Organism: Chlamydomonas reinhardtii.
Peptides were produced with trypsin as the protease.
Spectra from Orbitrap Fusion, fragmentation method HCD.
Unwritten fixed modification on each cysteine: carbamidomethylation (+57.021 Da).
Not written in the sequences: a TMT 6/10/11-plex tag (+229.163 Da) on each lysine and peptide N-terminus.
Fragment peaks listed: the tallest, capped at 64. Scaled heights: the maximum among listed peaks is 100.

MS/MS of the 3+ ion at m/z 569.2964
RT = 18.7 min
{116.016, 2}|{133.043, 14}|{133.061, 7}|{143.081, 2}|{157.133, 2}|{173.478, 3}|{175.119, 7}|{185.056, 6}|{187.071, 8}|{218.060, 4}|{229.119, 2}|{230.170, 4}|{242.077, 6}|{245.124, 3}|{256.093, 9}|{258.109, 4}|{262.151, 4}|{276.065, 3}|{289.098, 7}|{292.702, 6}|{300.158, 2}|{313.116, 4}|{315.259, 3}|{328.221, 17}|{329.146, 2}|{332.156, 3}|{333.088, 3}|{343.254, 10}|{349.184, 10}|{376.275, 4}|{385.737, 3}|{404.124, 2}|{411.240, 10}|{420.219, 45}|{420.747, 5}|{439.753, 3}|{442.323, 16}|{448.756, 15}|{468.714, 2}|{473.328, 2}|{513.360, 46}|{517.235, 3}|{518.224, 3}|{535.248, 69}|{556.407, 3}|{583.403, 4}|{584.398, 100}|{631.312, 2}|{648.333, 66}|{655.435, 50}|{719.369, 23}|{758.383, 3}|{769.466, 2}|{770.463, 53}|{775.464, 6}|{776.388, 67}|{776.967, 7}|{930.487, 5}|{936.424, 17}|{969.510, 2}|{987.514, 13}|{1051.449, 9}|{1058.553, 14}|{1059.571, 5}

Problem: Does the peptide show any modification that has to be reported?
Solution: No, nothing to report.

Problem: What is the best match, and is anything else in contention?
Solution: IVAAADCGALDASSR (99%)

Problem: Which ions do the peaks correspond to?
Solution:
175.119,y1
262.151,y2
349.184,y3
420.219,y4
535.248,y5
648.333,y6
719.369,y7
776.388,y8
936.424,y9
468.714,y9(2+)
1051.449,y10
343.254,b1
442.323,b2
513.360,b3
584.398,b4
655.435,b5
770.463,b6
930.487,b7
987.514,b8
1058.553,b9
245.124,y2-NH3
332.156,y3-NH3
517.235,y5-H2O
518.224,y5-NH3
758.383,y8-H2O
969.510,b8-H2O
315.259,a1
556.407,a4
143.081,int AA
187.071,int AD
218.060,int CG
229.119,int LD
258.109,int AAD
276.065,int DC
289.098,int CGA
300.158,int ALD
329.146,int AAAD
333.088,int DCG
404.124,int ADCG
133.043,immonium C(cam)
230.170,cleaved tag

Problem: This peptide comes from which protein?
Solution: Pherophorin domain-containing protein (CHLRE_16g654600v5, A0A2K3CT33), residues 123 to 137.

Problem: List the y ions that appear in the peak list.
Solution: y1, y2, y3, y4, y5, y6, y7, y8, y9 and y10.

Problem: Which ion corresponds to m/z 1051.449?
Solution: m/z 1051.449: y10, the last 10 residues (DCGALDASSR), charge 1+.